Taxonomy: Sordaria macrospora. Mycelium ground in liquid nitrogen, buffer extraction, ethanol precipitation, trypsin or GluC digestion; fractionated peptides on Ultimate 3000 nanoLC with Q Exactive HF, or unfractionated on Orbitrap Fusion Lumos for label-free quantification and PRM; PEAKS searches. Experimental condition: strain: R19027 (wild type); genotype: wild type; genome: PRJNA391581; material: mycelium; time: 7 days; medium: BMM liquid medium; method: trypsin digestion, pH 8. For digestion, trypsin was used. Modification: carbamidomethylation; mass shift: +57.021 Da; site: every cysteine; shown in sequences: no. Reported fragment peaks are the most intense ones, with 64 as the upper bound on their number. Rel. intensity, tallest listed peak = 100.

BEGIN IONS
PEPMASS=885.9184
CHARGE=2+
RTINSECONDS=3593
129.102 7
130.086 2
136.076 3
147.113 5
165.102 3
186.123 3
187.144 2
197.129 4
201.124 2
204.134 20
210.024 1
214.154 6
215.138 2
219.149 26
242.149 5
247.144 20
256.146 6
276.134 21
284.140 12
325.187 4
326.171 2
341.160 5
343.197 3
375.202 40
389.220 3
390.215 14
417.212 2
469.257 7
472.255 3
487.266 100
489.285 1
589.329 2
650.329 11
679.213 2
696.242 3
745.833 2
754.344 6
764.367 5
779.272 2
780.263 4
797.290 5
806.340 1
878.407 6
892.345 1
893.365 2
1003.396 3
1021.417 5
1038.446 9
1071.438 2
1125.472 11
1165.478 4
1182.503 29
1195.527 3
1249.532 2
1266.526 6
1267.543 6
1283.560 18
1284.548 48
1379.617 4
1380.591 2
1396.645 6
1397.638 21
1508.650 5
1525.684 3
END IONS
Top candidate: VFQLTGSCNNYPWGK (prob. 0.99)
Modified residues: only the fixed ones
Elemental formula: C80H115N21O23S
Precursor mass error: +1.5 ppm
Explained intensity: 87%
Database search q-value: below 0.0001
Protein: Mannose-6-phosphate isomerase (SMACR_09165, A0A8S8ZWY9)
Species: Sordaria macrospora
Precursor neutral mass: 1769.822 Da
Order not fixed by the main ion series: V1-F2
Annotated peaks: 129.102 y1-H2O+, 130.086 y1-NH3+, 136.076 imm(Y), 147.113 y1+, 186.123 y2-H2O+, 187.144 int. LT-CO, 197.129 int. LT-H2O, 204.134 y2+, 214.154 int. QL-CO, 215.138 int. LT, 219.149 a2+, 242.149 int. QL, 247.144 b2+, 256.146 int. PW-CO, 276.134 int. FQ, 284.140 int. PW, 325.187 int. QLT-H2O, 341.160 int. PWG, 343.197 int. QLT, 375.202 b3+, 389.220 int. FQL, 390.215 y3+, 469.257 y4-H2O+, 487.266 y4+, 589.329 b5+, 650.329 y5+, 754.344 y13-NH3++, 764.367 y6+, 878.407 y7+, 1021.417 y8-NH3+, 1038.446 y8+, 1125.472 y9+, 1165.478 y10-NH3+, 1182.503 y10+, 1266.526 y11-NH3+, 1267.543 b11-NH3+, 1283.560 y11+, 1284.548 b11+, 1379.617 y12-NH3+, 1396.645 y12+